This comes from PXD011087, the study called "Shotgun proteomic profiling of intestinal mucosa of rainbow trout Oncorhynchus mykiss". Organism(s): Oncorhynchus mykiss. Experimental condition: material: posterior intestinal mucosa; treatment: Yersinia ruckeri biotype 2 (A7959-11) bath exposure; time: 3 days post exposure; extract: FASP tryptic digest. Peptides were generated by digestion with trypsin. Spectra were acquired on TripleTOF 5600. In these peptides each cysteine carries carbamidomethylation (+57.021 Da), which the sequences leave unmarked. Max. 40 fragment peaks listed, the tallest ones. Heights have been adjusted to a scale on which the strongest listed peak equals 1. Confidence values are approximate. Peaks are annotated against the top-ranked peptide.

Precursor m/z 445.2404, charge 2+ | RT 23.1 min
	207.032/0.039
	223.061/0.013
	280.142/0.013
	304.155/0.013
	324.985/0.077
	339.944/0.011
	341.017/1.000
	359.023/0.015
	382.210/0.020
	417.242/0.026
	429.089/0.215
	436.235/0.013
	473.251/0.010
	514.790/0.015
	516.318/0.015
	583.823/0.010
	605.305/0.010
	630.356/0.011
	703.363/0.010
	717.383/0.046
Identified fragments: 417.24 (y3), 516.32 (y4), 630.36 (y5), 717.38 (y6), 436.24 (p-H2O^2)
Assignment: ATSNVLER (high, 90%)
Mods: none | Formula: C36H64N12O14 | Theoretical neutral mass: 888.4665 Da | Precursor error: -0.3 ppm | Observed mass: 888.466 Da | Stretches of unproven order: A1-T2, L6-R8